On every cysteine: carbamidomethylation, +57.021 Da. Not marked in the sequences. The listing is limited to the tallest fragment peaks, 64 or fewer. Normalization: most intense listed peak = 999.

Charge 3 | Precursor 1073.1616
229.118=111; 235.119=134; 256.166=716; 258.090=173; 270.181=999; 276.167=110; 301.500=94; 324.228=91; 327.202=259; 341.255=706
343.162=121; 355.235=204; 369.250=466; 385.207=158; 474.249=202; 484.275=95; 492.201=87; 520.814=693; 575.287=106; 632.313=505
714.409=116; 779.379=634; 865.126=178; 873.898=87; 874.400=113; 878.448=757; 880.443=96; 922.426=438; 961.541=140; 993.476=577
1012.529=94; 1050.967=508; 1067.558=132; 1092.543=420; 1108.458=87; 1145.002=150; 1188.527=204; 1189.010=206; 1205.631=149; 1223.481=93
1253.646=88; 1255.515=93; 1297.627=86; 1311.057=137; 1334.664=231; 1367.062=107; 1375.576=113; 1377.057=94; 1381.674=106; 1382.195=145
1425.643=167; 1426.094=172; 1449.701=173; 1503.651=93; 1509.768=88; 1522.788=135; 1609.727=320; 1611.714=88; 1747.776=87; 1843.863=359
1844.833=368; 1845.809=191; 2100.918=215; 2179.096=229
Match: IVGVVENMSGMPCPHCDEIVDVFGTGGGQR (prob. 99%)
Mods: only the fixed ones
Formula: C134H213N39O45S4
Error: +5.3 ppm
Matched intensity: 64%
Cleavages seen: 18 of 29
Measured neutral mass: 3216.463 Da
Order not fixed by the main ion series: I1-G3, N7-S9, G10-M11, P12-C13, T25-R30
Fragment ions:
229.118,int. VE
235.119,int. PH
256.166,int. VGV
258.090,int. PC
270.181,b3
341.255,a4
343.162,int. VEN
355.235,int. VGVV
369.250,b4
385.207,int. GVVE
492.201,int. PCPH
575.287,y6
632.313,y7
779.379,y8
873.898,y16^2+
874.400,y16^2+ isotope
878.448,y9
922.426,y17^2+
993.476,y10
1050.967,y19^2+
1092.543,y11
1145.002,y21^2+
1205.631,y12
1311.057,y24^2+
1334.664,y13
1367.062,y25-17^2+
1375.576,y25^2+
1449.701,y14
1609.727,y15
2100.918,y19

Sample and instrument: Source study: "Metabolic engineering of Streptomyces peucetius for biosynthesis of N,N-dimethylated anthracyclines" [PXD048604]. Biological source: Streptomyces peucetius subsp. caesius. The protease here was trypsin. Instrument = Q Exactive HF; fragmentation = HCD.